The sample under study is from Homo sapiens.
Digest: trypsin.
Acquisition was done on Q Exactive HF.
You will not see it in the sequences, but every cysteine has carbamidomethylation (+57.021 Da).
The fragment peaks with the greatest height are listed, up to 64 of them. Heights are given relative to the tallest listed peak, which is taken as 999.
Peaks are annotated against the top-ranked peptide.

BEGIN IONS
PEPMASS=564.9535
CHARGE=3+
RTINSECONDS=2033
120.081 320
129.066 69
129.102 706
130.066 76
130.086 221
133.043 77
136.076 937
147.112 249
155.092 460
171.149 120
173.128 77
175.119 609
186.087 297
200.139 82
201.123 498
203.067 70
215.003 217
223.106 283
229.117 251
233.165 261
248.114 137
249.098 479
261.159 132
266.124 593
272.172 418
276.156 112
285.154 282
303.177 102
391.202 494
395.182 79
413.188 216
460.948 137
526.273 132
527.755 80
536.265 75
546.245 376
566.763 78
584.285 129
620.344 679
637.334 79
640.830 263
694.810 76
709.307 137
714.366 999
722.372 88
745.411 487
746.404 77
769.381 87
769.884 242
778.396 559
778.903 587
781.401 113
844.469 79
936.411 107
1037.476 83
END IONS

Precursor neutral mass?
Using (m/z − 1.00728) × 3, the mass is 1691.839 Da.

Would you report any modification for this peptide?
Yes; deamidation on Q10.

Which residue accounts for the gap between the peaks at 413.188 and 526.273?
Gap: 113.085 | Match: leucine or isoleucine (L/I) | Residue mass: 113.084

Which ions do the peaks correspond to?
175.119 y1 +R
276.156 y4²⁺ +GRY
781.401 y6 +TQ[Deamidated]
391.202 y6²⁺
527.755 y9²⁺ +TGD
584.285 y10²⁺ +L
640.830 y11²⁺ +L
714.366 y12²⁺ +F
778.396 y13²⁺ +Q
266.124 b2 +HQ
413.188 b3 +F
526.273 b4 +L
936.411 y8-NH3
1037.476 y9-NH3
769.381 y13-H2O²⁺
769.884 y13-NH3²⁺
248.114 b2-H2O
249.098 b2-NH3
395.182 b3-H2O
233.165 int FL-CO
261.159 int FL
120.081 immonium F
136.076 immonium Y
778.903 y13²⁺+i

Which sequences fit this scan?
  HQFLLTGDTQ[Deamidated]GRYR, 95%

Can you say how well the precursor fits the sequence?
Error in ppm: +0.4 (calculated m/z 564.9533).

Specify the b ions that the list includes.
b2, b3 and b4.

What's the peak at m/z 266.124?
mz=266.124; ion=b2; description=the first 2 residues (HQ), charge 1+